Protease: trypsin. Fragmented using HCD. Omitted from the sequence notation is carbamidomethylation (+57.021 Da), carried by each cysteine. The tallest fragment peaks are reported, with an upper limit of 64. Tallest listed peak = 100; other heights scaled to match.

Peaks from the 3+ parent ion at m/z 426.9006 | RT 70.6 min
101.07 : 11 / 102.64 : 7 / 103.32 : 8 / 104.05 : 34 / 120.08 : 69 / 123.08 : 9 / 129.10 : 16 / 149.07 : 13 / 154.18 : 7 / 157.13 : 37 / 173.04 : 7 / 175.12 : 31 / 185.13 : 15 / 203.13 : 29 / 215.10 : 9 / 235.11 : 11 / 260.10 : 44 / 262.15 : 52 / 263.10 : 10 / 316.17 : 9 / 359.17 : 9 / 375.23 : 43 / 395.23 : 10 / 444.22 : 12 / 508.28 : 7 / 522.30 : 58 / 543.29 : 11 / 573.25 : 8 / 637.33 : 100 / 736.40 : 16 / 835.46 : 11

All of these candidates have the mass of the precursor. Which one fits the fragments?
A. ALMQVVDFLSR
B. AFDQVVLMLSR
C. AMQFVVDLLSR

A (ALMQVVDFLSR). Matched b and y fragment ions: 11 for A, 3 for B and 3 for C.

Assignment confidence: 99%
Fragment ions: y5 (637.33), imm F (120.08), y4 (522.30), y2 (262.15), internal MQ (260.10), y3 (375.23), a2 (157.13), imm M (104.05), y1 (175.12), y6 (736.40), b2 (185.13), b4 (444.22), y7 (835.46), imm Q (101.07), internal DF-CO (235.11), b5 (543.29), internal DF (263.10), internal MQV (359.17), internal VD (215.10), b3 (316.17)